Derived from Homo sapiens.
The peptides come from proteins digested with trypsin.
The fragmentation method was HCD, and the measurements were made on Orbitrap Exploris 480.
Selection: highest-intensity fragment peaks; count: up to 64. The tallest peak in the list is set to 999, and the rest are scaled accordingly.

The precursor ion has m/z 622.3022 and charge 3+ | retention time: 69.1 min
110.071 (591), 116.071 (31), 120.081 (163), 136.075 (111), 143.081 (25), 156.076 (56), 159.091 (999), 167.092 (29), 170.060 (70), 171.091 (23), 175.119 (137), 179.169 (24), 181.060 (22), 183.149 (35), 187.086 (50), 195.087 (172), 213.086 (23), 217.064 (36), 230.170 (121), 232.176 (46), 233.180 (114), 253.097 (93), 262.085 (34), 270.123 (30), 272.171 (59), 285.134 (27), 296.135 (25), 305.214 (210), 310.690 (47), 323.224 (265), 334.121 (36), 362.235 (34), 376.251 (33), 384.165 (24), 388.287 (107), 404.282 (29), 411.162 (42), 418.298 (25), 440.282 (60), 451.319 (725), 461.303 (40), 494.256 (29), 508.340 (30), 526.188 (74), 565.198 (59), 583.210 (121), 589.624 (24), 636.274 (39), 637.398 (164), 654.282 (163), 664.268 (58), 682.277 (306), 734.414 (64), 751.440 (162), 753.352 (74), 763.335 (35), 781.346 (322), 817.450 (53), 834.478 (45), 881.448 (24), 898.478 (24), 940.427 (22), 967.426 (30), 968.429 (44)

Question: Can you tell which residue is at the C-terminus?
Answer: Lysine, written K.

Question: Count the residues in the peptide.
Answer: 13 amino acid residues.

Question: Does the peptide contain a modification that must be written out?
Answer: Yes. What should be reported: oxidation on M10 and a TMTpro tag on K13.

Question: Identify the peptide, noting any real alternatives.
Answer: HGTDDGVVWM[Oxidation]NWK[TMTpro]
Posterior probability: 99%

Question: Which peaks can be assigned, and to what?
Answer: 451.319 [y1] | 637.398 [y2] | 751.440 [y3] | 898.478 [y4] | 195.087 [b2] | 296.135 [b3] | 411.162 [b4] | 526.188 [b5] | 583.210 [b6] | 682.277 [b7] | 781.346 [b8] | 967.426 [b9] | 310.690 [y2-NH3^2] | 734.414 [y3-NH3] | 834.478 [y4-CH4SO] | 881.448 [y4-NH3] | 565.198 [b6-H2O] | 664.268 [b7-H2O] | 763.335 [b8-H2O] | 167.092 [a2] | 654.282 [a7] | 753.352 [a8] | 262.085 [internal M[Oxidation]N] | 334.121 [internal WM[Oxidation]] | 110.071 [imm. H] | 159.091 [imm. W] | 305.214 [intact tag]

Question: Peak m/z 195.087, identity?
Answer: Peak m/z 195.087 -> b2: the first 2 residues (HG), charge 1+.